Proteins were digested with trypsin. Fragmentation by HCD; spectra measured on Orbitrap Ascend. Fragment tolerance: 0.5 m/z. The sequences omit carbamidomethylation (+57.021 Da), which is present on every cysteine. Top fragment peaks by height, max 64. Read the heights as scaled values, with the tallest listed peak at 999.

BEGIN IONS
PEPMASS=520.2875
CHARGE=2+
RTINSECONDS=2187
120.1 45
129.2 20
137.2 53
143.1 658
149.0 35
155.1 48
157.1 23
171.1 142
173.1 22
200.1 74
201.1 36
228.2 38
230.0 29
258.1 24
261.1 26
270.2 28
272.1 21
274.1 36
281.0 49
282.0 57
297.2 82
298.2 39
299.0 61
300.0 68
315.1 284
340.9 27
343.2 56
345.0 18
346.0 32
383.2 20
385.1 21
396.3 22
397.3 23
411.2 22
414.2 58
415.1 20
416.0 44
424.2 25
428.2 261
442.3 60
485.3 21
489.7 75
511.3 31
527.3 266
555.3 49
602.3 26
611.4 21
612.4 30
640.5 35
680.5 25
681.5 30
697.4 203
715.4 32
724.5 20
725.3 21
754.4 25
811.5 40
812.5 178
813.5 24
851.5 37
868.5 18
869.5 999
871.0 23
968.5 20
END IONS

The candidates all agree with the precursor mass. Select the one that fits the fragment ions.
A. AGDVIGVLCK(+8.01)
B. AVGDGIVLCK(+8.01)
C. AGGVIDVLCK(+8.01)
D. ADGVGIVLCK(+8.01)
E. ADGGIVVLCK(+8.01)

B, peptide AVGDGIVLCK(+8.01).

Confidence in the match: almost certain
Assignments:
- 137.2: y1-H2O
- 143.1: a2
- 155.1: y1
- 171.1: b2
- 200.1: a3
- 228.2: b3
- 297.2: y2-H2O
- 315.1: y2
- 343.2: b4
- 411.2: y3-NH3
- 428.2: y3
- 527.3: y4
- 612.4: b7
- 640.5: y5
- 697.4: y6
- 725.3: b8
- 812.5: y7
- 813.5: y7 13C
- 851.5: y8-H2O
- 869.5: y8
- 968.5: y9